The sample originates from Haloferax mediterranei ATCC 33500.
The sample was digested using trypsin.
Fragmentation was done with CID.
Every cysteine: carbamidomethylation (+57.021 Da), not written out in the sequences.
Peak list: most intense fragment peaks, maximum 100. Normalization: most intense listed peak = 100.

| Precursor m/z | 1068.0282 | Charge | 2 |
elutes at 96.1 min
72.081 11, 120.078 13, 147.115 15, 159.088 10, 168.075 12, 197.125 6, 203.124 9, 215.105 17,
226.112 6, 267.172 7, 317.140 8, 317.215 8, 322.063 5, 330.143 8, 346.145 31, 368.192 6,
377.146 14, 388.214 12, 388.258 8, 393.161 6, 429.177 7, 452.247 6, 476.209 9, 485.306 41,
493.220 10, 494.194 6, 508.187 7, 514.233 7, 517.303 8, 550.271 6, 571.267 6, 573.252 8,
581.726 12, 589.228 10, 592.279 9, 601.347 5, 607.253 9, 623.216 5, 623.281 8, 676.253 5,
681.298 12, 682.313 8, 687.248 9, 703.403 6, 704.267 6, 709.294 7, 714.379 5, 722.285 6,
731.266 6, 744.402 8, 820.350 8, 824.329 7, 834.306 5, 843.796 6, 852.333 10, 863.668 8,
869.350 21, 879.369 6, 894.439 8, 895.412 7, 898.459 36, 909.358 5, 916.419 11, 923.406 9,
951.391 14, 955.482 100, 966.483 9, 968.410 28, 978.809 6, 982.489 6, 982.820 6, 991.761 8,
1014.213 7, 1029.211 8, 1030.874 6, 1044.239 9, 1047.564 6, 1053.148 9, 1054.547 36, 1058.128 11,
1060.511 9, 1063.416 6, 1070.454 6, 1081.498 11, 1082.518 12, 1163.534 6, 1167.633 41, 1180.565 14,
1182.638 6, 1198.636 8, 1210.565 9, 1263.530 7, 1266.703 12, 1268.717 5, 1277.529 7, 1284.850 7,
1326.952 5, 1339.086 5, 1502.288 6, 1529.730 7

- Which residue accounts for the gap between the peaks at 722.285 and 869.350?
  The gap comes to 147.065. The residue that fits is phenylalanine (F), residue mass 147.068.

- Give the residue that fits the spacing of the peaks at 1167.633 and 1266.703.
  The residue mass of valine (V) is 99.068, which matches the gap of 99.070.

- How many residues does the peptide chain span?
  Its length is 20 residues.

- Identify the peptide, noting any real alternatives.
  DVMFNDFVIVGPSNDPAGIK
Confidence in the match: high, 99%

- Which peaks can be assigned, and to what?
  955.482 (y10), 1167.633 (y12), 485.306 (y5), 1054.547 (y11), 898.459 (y9), 346.145 (b3), 968.410 (b8), 869.350 (b7), 215.105 (b2), 147.115 (y1), 1180.565 (b10), 377.146 (int FND), 951.391 (b8-NH3), 120.078 (Imm-F), 1266.703 (y13), 72.081 (Imm-V), 1081.498 (b9), 493.220 (b4), 852.333 (b7-NH3), 476.209 (int NDFV), 607.253 (b5), 317.215 (y3), 388.258 (y4), 508.187 (int MFND), 704.267 (b6-H2O), 722.285 (b6), 393.161 (int MFN), 1163.534 (b10-NH3), 714.379 (y7)

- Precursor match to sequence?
  The expected m/z is 1068.0275, making the error +0.6 ppm.

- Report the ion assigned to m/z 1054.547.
  m/z 1054.547 represents y11, namely the last 11 residues (VGPSNDPAGIK), charge 1+.

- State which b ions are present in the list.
  b2, b3, b4, b5, b6, b7, b8, b9 and b10.

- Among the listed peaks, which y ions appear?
  y1, y3, y4, y5, y7, y9, y10, y11, y12 and y13.